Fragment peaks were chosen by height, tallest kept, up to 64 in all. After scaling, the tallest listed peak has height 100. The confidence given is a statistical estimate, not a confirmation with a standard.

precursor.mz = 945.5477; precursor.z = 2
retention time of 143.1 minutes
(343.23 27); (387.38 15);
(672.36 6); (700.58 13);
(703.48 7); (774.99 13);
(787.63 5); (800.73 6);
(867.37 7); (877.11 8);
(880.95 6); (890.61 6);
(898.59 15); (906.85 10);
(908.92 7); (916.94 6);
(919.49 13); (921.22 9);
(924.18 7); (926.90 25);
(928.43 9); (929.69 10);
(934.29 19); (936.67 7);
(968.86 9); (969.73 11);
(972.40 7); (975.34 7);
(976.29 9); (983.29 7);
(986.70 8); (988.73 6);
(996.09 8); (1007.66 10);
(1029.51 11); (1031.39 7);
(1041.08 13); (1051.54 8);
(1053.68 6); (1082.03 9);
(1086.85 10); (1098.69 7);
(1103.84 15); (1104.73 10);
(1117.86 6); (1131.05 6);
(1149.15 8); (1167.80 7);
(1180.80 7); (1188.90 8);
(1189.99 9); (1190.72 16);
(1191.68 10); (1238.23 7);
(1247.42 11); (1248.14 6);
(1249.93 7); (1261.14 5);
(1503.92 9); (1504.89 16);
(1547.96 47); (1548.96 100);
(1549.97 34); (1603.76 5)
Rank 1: [+229.1629]-LPFLSSSNLSLDVLR 0.90
Modified residues: a TMT 6/10/11-plex tag on the N-terminus
Intensity explained: 25%
Cleavages seen: 6 of 14
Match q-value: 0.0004
Species: Homo sapiens
Stretches of unproven order: P2-L4, N8-L9, S10-D12, V13-R15
What each peak is:
ion	m/z
y14	1547.96
b1	343.23
y11	1190.72
y3	387.38
y10	1103.84
b4	700.58
y11 M+1	1191.68
y8	929.69
y10 M+1	1104.73
b12	1503.92
b9	1188.90
precursor-18^2	936.67
b5	787.63

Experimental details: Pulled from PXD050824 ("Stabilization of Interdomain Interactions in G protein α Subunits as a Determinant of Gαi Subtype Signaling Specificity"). The sample was taken from Homo sapiens. The digesting enzyme was trypsin. The spectra come from Orbitrap Fusion, and fragmentation was by CID. Fragment m/z values are accurate only to about 0.5.